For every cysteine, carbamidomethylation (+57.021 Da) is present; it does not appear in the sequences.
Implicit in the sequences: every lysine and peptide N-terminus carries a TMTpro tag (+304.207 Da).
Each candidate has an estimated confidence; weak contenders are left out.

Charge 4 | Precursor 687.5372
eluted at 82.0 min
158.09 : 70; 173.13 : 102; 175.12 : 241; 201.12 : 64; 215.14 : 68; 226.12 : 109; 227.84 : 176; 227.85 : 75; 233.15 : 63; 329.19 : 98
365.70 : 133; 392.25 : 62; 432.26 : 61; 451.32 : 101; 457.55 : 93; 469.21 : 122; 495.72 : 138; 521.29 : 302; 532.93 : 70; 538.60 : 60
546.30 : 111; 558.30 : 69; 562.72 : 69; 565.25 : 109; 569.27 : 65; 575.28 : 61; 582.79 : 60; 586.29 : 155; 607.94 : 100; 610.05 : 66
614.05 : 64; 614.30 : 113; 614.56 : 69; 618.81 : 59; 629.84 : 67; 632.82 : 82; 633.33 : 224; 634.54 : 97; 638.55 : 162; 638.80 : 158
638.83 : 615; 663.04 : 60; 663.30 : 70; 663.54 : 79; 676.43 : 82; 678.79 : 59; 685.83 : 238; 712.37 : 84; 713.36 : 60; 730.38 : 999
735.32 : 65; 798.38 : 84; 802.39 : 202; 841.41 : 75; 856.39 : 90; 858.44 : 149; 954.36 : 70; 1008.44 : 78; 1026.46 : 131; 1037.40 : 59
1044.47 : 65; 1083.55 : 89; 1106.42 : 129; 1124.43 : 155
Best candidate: SEPS[Phospho]DHS[Phospho]RHS[Phospho]PQQPSNGSLR
P(correct): 95%
Also possible: none in contention
Mods: phosphorylation on S4, phosphorylation on S7 and phosphorylation on S10
Calculated mass: 2746.1224 Da
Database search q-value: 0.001
Taxon: Homo sapiens
Peaks accounted for: 158.09 -> y(1)-NH3 | 175.12 -> y(1) | 365.70 -> y(7)++ | 392.25 -> b(1) | 432.26 -> y(4) | 521.29 -> b(2) | 546.30 -> y(5) | 633.33 -> y(6) | 663.04 -> precursor-H3PO4++++ | 663.30 -> precursor-H3PO4++++ iso1 | 663.54 -> precursor-H3PO4++++ iso2 | 712.37 -> y(7)-H2O | 713.36 -> y(7)-NH3 | 730.38 -> y(7) | 802.39 -> b(5)-H3PO4 | 841.41 -> y(8)-NH3 | 858.44 -> y(8) | 1083.55 -> y(10)

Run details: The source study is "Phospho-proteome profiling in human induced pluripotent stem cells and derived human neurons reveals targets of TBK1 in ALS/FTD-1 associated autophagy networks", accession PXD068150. The origin of the sample is Homo sapiens. Sample conditions: method: TMTpro 18-plex, Orbitrap HCD MS2. The sample was digested using trypsin. Peptides were fragmented with HCD.